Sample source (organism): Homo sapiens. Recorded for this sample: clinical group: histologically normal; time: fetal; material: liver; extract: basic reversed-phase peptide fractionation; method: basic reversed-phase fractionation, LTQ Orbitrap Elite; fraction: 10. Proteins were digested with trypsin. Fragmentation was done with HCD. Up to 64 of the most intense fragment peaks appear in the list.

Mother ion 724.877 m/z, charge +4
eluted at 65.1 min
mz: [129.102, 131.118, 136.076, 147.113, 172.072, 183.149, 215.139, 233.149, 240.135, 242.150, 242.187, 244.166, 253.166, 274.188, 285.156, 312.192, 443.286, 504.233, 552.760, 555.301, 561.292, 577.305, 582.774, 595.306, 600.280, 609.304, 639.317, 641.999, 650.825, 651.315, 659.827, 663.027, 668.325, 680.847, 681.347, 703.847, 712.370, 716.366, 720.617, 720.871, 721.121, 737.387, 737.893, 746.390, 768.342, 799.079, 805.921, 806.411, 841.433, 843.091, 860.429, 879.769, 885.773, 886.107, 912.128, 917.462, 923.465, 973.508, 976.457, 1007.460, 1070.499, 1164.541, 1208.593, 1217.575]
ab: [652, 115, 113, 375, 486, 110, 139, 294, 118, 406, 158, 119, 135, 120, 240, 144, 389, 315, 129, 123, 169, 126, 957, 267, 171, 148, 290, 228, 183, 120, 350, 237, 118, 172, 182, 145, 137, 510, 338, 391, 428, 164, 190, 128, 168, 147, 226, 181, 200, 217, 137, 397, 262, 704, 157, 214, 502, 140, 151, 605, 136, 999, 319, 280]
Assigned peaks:
ion	m/z
y1 +K	147.113
y12++	680.847
y13++ +I	737.387
y14++ +H	805.921
y15++ +A	841.433
y15+++	561.292
y21+++	799.079
y23+++ +EM	885.773
y24+++ +L	923.465
b2 +KL	242.187
b8	973.508
b12++	712.370
b17+++	641.999
b23+++	879.769
b24+++ +I	917.462
y1-H2O	129.102
b5-NH3	600.280
b12-NH3++	703.847
prec-NH3++++	720.617
y12++ iso1	681.347
prec-NH3++++ iso1	720.871
prec-NH3++++ iso2	721.121
y13++ iso1	737.893
y23+++ iso1	886.107
Likeliest peptide: KLEMDLKDLEAHIDSANKNRDEAIK (prob. 90%)
Calculated monoisotopic mass: 2895.4760 Da
Intensity explained: 39%
Cleavages seen: 11 of 24
Protein: Myosin-9 (MYH9, P35579)
Residues: 1614-1638
Neutral mass: 2895.479 Da